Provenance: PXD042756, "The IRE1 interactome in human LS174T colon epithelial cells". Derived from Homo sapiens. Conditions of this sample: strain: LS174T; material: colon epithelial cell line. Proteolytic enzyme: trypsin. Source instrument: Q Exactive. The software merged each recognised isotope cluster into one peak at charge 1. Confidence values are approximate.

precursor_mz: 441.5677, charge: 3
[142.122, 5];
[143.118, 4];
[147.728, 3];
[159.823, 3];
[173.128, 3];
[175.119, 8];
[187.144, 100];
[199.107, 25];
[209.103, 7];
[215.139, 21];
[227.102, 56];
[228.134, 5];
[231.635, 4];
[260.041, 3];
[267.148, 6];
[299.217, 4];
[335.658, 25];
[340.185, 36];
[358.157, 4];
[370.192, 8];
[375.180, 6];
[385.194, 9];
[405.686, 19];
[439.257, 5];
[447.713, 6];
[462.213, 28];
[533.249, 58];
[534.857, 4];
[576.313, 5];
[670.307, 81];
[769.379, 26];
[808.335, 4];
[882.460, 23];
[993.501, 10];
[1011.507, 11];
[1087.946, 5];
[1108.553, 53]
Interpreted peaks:
y1 +R 175.119
y3 +PC 375.180
y4 +S 462.213
y5 +A 533.249
y6 +H 670.307
y6++ 335.658
y7 +V 769.379
y7++ 385.194
y8 +L 882.460
y9 +E 1011.507
y10 +P 1108.553
y10+++ 370.192
b2 +TI 215.139
y3-NH3 358.157
y9-H2O 993.501
a2 187.144
internal PE-CO 199.107
internal HA 209.103
internal PE 227.102
internal IPE 340.185
internal PELV 439.257
internal PELVH 576.313
Best match: TIPELVHASPCR
Certainty: high, 99%
Calculated monoisotopic mass: 1321.6813 Da
Matched intensity: 89%
Cleavages seen: 9 of 11
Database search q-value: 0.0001
Source protein: Serine/threonine-protein kinase/endoribonuclease IRE2 (ERN2, Q76MJ5)
Specificity: one end was not made by the enzyme
Residues the ladder does not order: T1-I2, P10-C11